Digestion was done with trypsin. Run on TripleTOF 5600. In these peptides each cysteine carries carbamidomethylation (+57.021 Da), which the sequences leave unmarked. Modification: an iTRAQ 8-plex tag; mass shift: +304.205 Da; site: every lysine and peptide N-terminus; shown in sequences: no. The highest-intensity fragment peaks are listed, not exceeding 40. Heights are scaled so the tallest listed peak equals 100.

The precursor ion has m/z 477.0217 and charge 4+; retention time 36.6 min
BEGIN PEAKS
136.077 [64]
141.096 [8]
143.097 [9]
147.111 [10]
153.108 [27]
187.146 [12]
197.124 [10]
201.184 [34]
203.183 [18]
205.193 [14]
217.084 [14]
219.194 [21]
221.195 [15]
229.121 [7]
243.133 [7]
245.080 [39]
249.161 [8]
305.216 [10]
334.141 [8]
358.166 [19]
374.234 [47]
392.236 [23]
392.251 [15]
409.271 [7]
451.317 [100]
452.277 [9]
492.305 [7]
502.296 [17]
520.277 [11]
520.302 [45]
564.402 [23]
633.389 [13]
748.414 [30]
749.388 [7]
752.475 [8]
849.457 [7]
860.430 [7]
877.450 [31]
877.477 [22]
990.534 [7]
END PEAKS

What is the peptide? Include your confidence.
SQIDELYSTIK
Confidence: 99%

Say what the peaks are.
451.32,y1
136.08,immonium Y
520.30,b2
877.45,b5
748.41,b4
564.40,y2
502.30,b2-H2O
392.25,b1
633.39,b3
752.48,y4
860.43,b5-NH3
492.31,a2
243.13,EL internal
990.53,b6
849.46,a5

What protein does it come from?
Long-chain-fatty-acid--CoA ligase (ACSL1, A0ABI7X0R7), residues 713 to 723.

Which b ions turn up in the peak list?
b1, b2, b3, b4, b5 and b6.

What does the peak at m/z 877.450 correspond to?
m/z 877.450 is identified as b5, representing the first 5 residues (SQIDE), charge 1+.

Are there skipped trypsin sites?
The peptide contains none.